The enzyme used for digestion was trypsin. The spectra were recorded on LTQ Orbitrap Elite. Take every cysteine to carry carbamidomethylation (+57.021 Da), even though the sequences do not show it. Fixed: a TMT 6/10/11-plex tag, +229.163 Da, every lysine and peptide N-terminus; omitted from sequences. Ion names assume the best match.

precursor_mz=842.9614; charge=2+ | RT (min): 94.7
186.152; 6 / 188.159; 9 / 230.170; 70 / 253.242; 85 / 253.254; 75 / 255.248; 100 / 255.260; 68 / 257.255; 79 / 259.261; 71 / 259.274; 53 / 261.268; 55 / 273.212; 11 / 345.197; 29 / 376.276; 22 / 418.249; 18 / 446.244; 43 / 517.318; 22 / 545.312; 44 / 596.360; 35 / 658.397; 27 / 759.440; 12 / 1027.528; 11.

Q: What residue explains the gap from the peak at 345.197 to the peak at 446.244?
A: The gap amounts to 101.047; the matching residue is threonine (T) at residue mass 101.048.

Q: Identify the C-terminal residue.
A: Residue: lysine (K).

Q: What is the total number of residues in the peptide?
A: Residues: 11.

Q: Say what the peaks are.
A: [(376.276, "y1"), (596.360, "y3"), (1027.528, "y7"), (345.197, "b1"), (446.244, "b2"), (545.312, "b3"), (658.397, "b4"), (759.440, "b5"), (418.249, "a2"), (517.318, "a3"), (230.170, "cleaved tag")]

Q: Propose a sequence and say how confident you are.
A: DTVITNTDGYK
Confidence: 99%

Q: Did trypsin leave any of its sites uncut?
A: There are none.

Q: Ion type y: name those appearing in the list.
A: y1, y3 and y7.

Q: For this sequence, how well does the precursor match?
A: The calculated m/z equals 842.9615; accordingly, the error equals -0.2 ppm.

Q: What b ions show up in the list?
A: b1, b2, b3, b4 and b5.